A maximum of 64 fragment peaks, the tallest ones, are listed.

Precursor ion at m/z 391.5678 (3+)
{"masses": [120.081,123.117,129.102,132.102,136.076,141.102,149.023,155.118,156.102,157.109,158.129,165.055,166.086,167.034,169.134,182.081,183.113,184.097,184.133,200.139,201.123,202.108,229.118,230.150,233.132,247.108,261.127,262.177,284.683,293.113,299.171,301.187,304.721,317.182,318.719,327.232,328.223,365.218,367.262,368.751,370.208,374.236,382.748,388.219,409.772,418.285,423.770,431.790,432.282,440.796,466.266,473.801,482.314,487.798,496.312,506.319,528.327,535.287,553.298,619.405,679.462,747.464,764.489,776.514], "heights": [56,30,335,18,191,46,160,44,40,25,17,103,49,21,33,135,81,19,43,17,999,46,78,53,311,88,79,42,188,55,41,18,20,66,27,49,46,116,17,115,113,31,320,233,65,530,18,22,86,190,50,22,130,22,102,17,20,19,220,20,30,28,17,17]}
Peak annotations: b6^2+ 382.75, imm Y 136.08, y1 182.08, b8^2+ 496.31, b7^2+ 432.28, y2-NH3 293.11, b4^2+ 262.18, b6-NH3^2+ 374.24, b6-NH3 747.46, b5^2+ 318.72, b8-NH3^2+ 487.80, b5-NH3 619.41, b7-NH3^2+ 423.77, b4-NH3 506.32, b6 764.49
Proposed peptide: RPIRLQVQY (0.99)
Chemical formula: C53H89N17O13
Theoretical neutral mass: 1171.6826 Da
Precursor error: -0.9 ppm
Share of listed intensity explained: 18%
Backbone bonds with an ion: 5 of 8
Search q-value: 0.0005
Protein: Regulator of nonsense transcripts 1 (UPF1, Q92900)
Observed mass: 1171.682 Da

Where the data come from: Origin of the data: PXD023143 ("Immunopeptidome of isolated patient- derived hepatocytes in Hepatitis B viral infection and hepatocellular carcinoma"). The sample comes from Homo sapiens. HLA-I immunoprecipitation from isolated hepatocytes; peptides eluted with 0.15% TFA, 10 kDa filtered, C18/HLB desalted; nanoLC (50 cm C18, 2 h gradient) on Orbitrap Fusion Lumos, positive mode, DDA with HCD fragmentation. Sample details: extract: HLA-I bound peptides (immunoprecipitation). Sample preparation did not include digestion with a protease. Instrument and fragmentation method: Orbitrap Fusion Lumos, HCD.